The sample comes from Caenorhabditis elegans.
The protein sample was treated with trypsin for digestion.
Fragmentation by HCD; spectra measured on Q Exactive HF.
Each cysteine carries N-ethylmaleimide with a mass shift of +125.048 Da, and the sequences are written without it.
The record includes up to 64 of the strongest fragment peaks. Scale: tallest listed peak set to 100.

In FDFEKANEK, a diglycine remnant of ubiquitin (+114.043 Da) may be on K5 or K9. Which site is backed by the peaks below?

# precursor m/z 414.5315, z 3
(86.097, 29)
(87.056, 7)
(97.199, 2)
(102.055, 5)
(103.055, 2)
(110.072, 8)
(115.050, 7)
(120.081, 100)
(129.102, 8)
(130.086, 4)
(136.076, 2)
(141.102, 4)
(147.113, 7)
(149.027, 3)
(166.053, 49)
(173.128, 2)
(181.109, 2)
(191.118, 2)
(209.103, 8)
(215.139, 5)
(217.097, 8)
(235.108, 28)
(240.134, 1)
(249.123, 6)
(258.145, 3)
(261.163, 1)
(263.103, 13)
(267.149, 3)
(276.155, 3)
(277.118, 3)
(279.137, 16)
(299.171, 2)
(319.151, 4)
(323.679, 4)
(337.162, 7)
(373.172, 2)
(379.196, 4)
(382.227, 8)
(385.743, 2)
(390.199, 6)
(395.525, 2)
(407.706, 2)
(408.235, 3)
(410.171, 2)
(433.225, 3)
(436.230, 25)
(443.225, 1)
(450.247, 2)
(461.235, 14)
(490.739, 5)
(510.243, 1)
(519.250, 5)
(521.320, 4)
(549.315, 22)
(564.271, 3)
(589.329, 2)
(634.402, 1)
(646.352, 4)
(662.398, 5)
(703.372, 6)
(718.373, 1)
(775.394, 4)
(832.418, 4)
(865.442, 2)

The site that agrees with y(1) at 147.113, y(2) at 276.155 and y(4) at 461.235 is K5 and not K9. The modification sits at K5, so the peptide is FDFEK(+114.04)ANEK.

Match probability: 99%
Ion assignments: 87.056 N immonium; 102.055 E immonium; 120.081 F immonium; 129.102 y(1)-H2O; 130.086 y(1)-NH3; 147.113 y(1); 235.108 a(2); 258.145 y(2)-H2O; 263.103 b(2); 276.155 y(2); 373.172 y(3)-NH3; 390.199 y(3); 407.706 y(6)-H2O^2; 410.171 b(3); 443.225 y(4)-H2O; 461.235 y(4); 703.372 y(5); 832.418 y(6)